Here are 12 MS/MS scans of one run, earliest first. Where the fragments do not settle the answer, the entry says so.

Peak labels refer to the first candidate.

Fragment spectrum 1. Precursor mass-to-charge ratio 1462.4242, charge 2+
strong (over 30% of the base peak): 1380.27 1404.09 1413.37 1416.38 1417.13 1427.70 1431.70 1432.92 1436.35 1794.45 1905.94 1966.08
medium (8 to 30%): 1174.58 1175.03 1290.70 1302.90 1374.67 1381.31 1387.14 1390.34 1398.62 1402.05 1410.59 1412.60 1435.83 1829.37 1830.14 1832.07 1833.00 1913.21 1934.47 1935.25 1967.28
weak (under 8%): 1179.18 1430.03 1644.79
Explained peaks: none made
Top hit: no peptide assigned

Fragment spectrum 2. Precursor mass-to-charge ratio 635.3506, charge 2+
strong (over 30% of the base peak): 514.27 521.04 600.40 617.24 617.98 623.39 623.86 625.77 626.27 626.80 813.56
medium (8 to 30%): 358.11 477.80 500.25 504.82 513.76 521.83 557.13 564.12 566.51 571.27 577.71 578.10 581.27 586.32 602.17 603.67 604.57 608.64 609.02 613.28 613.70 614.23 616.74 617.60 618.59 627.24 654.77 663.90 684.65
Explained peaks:
358.11,b4
514.27,y4
586.32,b6
613.28,y5
626.27,p-H2O²⁺
684.65,y6
813.56,y7
Top hit: GVSNVEAVPNRK
Certainty: 90%
Theoretical neutral mass: 1268.6837 Da

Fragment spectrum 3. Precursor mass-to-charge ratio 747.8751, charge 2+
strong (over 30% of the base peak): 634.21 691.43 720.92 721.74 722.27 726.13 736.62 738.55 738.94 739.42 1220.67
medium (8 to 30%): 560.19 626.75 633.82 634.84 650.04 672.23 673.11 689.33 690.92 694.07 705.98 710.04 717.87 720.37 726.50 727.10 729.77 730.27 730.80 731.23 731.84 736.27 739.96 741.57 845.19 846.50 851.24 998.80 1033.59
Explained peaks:
560.19,y4
634.21,b5
672.23,y5-NH3
689.33,y5
691.43,b6
738.55,p-H2O²⁺
Top hit: TQRTFGDERTQR
Certainty: 25%
Next best: FKGEGMPLHYSTK (prob. 5%)
The evidence is split between these peptides.

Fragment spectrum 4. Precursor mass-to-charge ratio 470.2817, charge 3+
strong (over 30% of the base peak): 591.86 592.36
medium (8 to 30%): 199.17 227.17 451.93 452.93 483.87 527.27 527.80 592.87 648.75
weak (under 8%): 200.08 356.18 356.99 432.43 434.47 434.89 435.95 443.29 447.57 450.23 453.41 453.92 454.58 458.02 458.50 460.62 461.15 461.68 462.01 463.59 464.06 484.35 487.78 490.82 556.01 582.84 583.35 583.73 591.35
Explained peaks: none made
Top hit: unidentified

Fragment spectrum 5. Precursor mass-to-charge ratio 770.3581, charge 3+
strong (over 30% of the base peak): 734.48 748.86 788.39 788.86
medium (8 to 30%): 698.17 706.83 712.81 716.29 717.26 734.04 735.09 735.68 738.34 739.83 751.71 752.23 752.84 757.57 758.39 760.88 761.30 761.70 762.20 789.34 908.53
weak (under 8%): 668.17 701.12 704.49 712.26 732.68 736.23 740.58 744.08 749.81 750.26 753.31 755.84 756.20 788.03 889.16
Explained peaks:
734.48,b7
788.39,y16²⁺
908.53,y9
Top hit: NSSMNSIPSAGVQQPNGSFSSGR
Certainty: 60%

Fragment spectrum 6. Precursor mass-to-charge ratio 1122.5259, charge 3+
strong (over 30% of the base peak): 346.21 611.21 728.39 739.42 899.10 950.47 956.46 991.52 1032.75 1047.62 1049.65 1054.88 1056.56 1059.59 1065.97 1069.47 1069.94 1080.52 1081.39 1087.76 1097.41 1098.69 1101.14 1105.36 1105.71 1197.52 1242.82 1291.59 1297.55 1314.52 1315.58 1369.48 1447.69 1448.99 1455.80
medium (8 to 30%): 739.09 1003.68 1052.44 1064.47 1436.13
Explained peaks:
346.21,y3
611.21,b6
728.39,y14²⁺
739.42,b7
950.47,y9
1069.94,y29³⁺
1097.41,y10
1297.55,y12
1314.52,y24²⁺
1436.13,y26²⁺
1455.80,y14
Top hit: ASISHDQPVLC(cam)SAWKDDGTTVFSGGC(cam)DKQAK
Certainty: 90%
Theoretical neutral mass: 3364.5452 Da
Protein: Protein RAE1 (RAE1, Q38942)

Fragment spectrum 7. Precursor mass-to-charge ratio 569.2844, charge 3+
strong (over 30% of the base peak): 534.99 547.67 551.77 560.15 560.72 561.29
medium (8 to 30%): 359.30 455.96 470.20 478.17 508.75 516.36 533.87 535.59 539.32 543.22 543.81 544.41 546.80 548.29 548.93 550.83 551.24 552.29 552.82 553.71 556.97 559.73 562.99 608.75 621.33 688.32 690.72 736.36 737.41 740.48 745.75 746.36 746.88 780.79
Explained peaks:
359.30,y3
539.32,y9²⁺
543.22,b10²⁺
608.75,b11²⁺
621.33,y5
736.36,y6
Top hit: SQADINKNVDMMLAR
Certainty: 70%

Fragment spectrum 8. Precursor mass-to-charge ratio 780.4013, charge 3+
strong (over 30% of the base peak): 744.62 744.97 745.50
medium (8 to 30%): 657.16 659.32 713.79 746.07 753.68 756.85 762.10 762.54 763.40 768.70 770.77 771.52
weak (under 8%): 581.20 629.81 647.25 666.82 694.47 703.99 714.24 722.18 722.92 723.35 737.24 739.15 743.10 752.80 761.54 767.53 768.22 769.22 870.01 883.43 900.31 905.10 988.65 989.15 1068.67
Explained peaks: none made
Top hit: no reliable match

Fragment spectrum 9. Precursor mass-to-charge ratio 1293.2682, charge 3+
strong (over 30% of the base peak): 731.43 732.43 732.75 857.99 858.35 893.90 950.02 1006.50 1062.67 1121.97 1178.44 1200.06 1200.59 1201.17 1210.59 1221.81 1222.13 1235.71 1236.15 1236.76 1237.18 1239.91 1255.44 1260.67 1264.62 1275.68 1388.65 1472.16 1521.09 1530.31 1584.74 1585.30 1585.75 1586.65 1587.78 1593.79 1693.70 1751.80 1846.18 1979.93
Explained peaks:
731.43,y6
732.43,y6 13C
857.99,y15²⁺
950.02,y17²⁺
1006.50,y18²⁺
1062.67,y9
1178.44,y32³⁺
1200.06,y22²⁺
1222.13,y33³⁺
1235.71,y23²⁺
1388.65,y12
1472.16,y27²⁺
1693.70,y31²⁺
1979.93,b18
Top hit: TLMM(ox)SLQDDDQNAGTTQIIAKPTPNDDDTPFQPSR
Certainty: 45%
Next best: TLM(ox)MSLQDDDQNAGTTQIIAKPTPNDDDTPFQPSR (prob. 40%)
Too few site-determining ions to place the modification firmly.

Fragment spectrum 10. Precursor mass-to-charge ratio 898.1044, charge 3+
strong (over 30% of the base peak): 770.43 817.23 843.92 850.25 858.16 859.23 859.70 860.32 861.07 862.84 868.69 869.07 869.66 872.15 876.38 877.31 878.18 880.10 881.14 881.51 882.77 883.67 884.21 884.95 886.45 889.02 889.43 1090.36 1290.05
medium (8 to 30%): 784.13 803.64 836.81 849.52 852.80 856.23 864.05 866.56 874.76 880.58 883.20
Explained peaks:
770.43,y16²⁺
886.45,b7
Top hit: (pyro)-QEENWTDPGLGGVSSSGRGGRPPRGR
Certainty: 35%

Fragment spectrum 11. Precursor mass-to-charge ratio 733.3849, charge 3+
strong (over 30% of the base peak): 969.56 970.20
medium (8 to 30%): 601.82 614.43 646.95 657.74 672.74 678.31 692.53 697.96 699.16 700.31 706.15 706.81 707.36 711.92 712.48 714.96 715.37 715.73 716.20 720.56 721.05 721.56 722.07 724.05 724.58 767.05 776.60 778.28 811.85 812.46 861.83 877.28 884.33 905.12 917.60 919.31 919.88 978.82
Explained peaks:
776.60,y14²⁺
811.85,y15²⁺
884.33,y8
919.31,y17²⁺
969.56,y18²⁺
970.20,b18²⁺
Top hit: FITDVASTINHDPEIGDLLK
Certainty: 90%
Theoretical neutral mass: 2197.1267 Da

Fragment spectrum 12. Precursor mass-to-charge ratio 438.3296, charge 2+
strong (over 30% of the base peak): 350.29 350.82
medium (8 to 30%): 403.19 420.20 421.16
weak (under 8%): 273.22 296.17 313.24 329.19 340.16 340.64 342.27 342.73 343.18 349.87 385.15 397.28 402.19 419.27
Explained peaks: none made
Top hit: unidentified

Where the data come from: Sample: Arabidopsis thaliana. The sample: strain: Col-0; material: seedlings; time: 12 days growth; extract: Strep-Tactin affinity purification of TST-AGO1 complexes. Proteolysis was carried out with trypsin. MS2 spectra: CID, acquired on Orbitrap Fusion. Fragment masses are of low resolution, good to about 0.5 m/z.